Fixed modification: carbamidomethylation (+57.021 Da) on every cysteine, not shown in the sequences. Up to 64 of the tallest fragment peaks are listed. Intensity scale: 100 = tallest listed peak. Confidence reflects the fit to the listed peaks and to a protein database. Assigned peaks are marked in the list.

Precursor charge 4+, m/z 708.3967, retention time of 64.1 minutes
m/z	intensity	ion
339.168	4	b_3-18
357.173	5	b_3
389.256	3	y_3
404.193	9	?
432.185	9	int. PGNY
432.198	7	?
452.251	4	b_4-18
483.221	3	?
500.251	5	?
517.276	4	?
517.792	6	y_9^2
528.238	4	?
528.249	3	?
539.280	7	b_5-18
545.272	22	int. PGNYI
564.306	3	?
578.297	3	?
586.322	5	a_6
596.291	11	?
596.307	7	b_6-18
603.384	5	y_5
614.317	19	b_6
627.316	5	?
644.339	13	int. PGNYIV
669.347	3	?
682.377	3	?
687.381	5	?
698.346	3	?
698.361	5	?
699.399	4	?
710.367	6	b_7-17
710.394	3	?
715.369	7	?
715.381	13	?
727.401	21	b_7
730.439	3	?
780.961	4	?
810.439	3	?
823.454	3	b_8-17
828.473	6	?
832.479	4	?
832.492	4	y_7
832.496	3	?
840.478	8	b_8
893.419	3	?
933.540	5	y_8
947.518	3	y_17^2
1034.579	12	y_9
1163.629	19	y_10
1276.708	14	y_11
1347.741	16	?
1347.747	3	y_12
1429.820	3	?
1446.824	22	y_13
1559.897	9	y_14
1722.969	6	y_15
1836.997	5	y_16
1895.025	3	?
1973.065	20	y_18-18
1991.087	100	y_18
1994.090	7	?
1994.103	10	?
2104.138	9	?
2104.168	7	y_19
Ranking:
1) EINLSGIIPGNYIVAIETTTQTINKK (prob. 99%)
Modified residues: none; Monoisotopic mass: 2829.5488 Da; Precursor mass error: +3.1 ppm; Matched intensity: 68%; Cleavages seen: 17 of 25; Protein's organism: Chryseobacterium nematophagum; Neutral mass: 2829.558 Da; Stretches of unproven order: E1-N3, L4-G6, T20-Q21, T22-I23, N24-K26

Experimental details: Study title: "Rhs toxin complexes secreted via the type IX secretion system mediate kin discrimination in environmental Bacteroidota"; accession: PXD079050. The sample was sourced from Chryseobacterium nematophagum. Enzymatic digestion was performed using trypsin. Instrument: timsTOF HT.